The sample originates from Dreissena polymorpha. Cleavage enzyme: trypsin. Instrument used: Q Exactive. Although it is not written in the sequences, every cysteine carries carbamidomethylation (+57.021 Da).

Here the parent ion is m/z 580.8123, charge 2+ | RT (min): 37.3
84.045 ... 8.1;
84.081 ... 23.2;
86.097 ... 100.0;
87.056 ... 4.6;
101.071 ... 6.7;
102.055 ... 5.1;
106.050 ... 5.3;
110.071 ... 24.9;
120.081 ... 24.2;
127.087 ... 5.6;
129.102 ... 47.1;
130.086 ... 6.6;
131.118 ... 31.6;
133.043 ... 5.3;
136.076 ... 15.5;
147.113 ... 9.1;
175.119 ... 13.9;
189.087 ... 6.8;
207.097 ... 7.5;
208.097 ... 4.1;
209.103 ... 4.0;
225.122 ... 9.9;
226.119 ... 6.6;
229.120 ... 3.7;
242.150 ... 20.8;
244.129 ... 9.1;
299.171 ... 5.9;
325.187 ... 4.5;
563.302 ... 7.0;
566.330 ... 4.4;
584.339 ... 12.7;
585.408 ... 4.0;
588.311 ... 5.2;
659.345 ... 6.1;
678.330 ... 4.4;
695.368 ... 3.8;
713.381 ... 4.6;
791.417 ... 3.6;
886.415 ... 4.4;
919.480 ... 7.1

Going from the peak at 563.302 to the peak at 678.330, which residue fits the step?
Measured gap 115.028 versus residue mass 115.027: a match to aspartate (D).

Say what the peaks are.
  106.050 y1
  207.097 y2
  563.302 y5
  678.330 y6
  791.417 y7
  919.480 y9
  242.150 b2
  299.171 b3
  189.087 y2-H2O
  225.122 b2-NH3
  84.045 imm. E-H2O
  84.081 imm. K-NH3
  86.097 imm. L/I
  101.071 imm. Q
  102.055 imm. E

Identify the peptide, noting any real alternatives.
{"LQGALDKVETS": "99%"}

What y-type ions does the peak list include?
y1, y2, y5, y6, y7 and y9.